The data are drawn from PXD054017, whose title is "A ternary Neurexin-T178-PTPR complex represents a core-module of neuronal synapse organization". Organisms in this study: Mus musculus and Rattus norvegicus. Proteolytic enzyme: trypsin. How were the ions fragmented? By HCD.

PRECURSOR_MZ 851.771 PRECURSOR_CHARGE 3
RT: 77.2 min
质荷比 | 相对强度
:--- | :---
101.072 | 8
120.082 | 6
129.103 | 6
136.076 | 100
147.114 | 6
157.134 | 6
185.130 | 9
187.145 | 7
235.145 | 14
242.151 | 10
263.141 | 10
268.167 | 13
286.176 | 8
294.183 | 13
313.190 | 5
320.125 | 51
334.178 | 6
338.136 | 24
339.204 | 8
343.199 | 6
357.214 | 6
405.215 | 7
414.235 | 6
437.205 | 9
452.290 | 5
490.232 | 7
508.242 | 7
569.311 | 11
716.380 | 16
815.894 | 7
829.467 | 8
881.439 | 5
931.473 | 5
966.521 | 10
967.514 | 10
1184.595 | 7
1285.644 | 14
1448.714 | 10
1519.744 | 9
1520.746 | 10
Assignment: SSYVALATLQAYTSMHLFFQFK (0.99)
Chemical formula: C121H177N27O32S | Monoisotopic mass: 2552.2774 Da | Matched intensity: 93% | Cleavages seen: 14 of 21
Annotation: 101.07 Imm-Q, 120.08 Imm-F, 129.10 y1-H2O, 136.08 Imm-Y, 147.11 y1, 157.13 internal AL-CO, 185.13 internal AL, 235.15 internal YV-CO, 242.15 internal LQ, 263.14 internal YV, 268.17 internal LAT-H2O, 286.18 internal LAT, 294.18 y2, 313.19 internal LQA, 320.13 b3-H2O, 334.18 internal YVA, 338.14 b3, 343.20 internal TLQ, 357.21 internal ALAT, 405.22 y3-NH3, 414.24 internal ATLQ, 437.21 b4, 490.23 b5-H2O, 508.24 b5, 569.31 y4, 716.38 y5, 815.89 y13-NH3++, 829.47 y6, 931.47 y15++, 966.52 y7, 1184.60 y9, 1285.64 y10, 1448.71 y11, 1519.74 y12, 1520.75 y12 isotope